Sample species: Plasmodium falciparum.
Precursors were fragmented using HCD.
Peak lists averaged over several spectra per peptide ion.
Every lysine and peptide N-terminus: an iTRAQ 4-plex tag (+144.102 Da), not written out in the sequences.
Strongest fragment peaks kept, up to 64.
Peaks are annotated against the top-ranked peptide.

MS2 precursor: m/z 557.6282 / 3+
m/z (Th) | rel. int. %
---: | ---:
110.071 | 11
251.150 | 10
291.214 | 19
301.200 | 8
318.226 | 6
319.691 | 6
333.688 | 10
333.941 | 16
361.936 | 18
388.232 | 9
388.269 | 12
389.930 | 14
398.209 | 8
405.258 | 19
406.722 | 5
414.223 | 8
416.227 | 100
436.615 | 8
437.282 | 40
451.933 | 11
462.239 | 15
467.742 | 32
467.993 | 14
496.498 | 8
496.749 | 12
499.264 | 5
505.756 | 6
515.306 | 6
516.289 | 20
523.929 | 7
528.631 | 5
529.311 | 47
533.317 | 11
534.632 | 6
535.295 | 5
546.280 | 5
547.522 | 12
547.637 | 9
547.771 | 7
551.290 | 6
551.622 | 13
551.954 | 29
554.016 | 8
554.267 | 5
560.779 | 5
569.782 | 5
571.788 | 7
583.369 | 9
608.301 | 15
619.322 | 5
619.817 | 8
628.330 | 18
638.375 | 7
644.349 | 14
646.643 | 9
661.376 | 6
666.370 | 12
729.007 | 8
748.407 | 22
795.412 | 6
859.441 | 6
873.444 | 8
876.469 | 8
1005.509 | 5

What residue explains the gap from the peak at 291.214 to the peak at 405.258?
The difference is 114.044, which corresponds to asparagine (N), residue mass 114.043.

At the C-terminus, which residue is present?
The residue is lysine (K).

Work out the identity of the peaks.
291.21 = y1 +K, 405.26 = y2 +N, 533.32 = y3 +Q, 661.38 = y4 +Q, 748.41 = y5 +S, 876.47 = y6 +Q, 1005.51 = y7 +E, 571.79 = y8^2 +H, 628.33 = y9^2 +L, 301.20 = b2 +GV, 416.23 = b3 +D, 529.31 = b4 +L, 666.37 = b5 +H, 333.69 = b5^2, 795.41 = b6 +E, 398.21 = b6^2, 462.24 = b7^2 +Q, 505.76 = b8^2 +S, 569.78 = b9^2 +Q, 515.31 = y3-H2O, 516.29 = y3-NH3, 644.35 = y4-NH3, 859.44 = y6-NH3, 619.32 = y9-H2O^2, 619.82 = y9-NH3^2, 496.75 = b8-H2O^2, 560.78 = b9-H2O^2, 388.23 = a3, 638.38 = a5, 551.62 = prec-H2O^3, 551.95 = prec-NH3^3, 251.15 = internal LH, 110.07 = Imm-H

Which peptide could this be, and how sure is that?
GVDLHEQSQQNK [very strong]